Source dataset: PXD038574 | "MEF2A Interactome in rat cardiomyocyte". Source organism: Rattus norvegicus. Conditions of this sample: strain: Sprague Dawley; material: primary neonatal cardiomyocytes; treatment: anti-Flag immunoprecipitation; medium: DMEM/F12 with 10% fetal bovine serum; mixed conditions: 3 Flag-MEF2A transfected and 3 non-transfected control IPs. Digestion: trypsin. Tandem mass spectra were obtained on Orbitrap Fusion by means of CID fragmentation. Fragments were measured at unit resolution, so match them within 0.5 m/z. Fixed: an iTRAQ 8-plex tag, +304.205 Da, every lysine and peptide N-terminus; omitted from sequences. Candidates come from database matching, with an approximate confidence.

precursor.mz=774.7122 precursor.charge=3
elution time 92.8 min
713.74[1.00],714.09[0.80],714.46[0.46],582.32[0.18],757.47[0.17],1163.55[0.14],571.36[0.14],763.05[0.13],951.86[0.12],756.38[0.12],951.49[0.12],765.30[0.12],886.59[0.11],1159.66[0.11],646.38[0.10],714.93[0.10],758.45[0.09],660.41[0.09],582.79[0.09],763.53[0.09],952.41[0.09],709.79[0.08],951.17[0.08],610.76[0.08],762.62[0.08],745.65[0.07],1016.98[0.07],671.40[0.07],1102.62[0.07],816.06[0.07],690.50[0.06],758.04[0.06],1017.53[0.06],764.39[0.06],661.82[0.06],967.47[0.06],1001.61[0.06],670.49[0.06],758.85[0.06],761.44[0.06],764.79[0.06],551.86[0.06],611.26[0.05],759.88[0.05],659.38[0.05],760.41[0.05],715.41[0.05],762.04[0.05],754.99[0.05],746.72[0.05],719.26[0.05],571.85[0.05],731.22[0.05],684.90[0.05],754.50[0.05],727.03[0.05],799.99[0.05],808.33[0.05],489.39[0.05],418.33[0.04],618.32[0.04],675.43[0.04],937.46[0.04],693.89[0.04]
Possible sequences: {"LASGGPVDTGPEYQQEVDR": "99%"}
Mods: only the fixed ones | Intensity explained: 21% | Bond coverage: 9 of 18 | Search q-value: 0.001 | From protein: ATP synthase peripheral stalk subunit F6, mitochondrial (Atp5pf, P21571) | Protein's organism: Rattus norvegicus | Order not fixed by the main ion series: S3-G5, P6-V7, P11-E12, Y13-Q14, Q15-R19
Peak identities: 418.33 is b(1), 489.39 is b(2), 551.86 is b(9)(2+), 571.36 is b(10)-18(2+), 582.32 is y(9)(2+), 646.38 is y(5), 690.50 is b(5), 756.38 is y(6)-18, 757.47 is y(6)-17, 886.59 is b(7), 937.46 is y(7), 1001.61 is b(8), 1102.62 is b(9), 1159.66 is b(10), 1163.55 is y(9)